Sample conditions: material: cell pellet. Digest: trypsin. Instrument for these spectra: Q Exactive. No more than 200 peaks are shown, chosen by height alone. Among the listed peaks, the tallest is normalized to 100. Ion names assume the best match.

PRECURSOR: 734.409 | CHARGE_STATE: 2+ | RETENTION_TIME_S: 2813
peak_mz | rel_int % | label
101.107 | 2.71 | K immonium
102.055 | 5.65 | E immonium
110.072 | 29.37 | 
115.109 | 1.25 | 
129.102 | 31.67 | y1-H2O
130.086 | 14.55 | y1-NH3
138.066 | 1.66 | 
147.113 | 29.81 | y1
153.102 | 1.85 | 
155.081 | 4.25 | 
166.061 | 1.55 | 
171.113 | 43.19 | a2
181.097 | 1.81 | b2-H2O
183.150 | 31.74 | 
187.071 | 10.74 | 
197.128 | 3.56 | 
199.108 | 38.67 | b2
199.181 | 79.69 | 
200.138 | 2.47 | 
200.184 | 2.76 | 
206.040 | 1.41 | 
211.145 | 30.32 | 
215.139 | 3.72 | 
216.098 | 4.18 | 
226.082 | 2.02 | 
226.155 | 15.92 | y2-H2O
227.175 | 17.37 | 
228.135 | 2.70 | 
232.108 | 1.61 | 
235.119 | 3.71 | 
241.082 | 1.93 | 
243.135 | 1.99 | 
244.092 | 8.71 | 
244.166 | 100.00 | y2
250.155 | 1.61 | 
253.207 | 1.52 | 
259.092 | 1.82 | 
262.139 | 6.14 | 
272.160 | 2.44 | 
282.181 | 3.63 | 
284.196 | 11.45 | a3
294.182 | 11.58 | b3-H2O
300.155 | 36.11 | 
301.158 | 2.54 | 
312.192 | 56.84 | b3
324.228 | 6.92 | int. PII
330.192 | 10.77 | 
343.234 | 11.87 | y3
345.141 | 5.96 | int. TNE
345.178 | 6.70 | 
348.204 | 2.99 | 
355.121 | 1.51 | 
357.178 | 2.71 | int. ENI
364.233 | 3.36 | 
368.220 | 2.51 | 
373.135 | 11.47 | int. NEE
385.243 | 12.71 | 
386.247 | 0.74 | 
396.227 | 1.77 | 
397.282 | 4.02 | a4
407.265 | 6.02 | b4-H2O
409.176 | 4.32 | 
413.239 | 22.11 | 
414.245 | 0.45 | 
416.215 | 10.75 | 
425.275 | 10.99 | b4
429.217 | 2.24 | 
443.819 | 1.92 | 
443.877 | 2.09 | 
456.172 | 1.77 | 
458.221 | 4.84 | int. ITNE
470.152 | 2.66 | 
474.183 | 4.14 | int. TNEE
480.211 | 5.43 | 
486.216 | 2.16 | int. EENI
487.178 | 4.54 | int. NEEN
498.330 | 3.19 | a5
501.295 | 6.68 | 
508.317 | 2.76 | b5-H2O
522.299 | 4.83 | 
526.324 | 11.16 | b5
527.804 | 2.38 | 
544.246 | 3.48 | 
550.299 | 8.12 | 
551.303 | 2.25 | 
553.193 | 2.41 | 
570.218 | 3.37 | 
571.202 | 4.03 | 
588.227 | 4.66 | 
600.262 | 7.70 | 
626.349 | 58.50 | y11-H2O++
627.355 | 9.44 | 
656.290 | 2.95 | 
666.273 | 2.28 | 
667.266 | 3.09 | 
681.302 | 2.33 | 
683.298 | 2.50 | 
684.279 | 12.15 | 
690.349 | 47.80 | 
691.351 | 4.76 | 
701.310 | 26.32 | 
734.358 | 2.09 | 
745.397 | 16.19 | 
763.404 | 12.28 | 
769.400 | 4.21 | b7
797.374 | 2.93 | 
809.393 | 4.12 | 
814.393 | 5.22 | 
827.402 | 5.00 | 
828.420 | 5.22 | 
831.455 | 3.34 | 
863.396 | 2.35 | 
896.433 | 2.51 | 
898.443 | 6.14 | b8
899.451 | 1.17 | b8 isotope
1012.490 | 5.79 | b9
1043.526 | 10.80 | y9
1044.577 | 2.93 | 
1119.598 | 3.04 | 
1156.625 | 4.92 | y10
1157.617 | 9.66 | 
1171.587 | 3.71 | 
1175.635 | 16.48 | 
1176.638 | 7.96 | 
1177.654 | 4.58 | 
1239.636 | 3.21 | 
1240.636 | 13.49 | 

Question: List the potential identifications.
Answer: TPIITNEENIVPK
Confidence: 99%
Further peaks fit a co-eluting peptide: IIGELIHPIAM(ox)DK/2 at m/z 733.41, with b2 227.175, y2 262.139, y3 409.176, b4 413.239, y4 480.211, y6 690.349, y7 827.402, y11 1239.636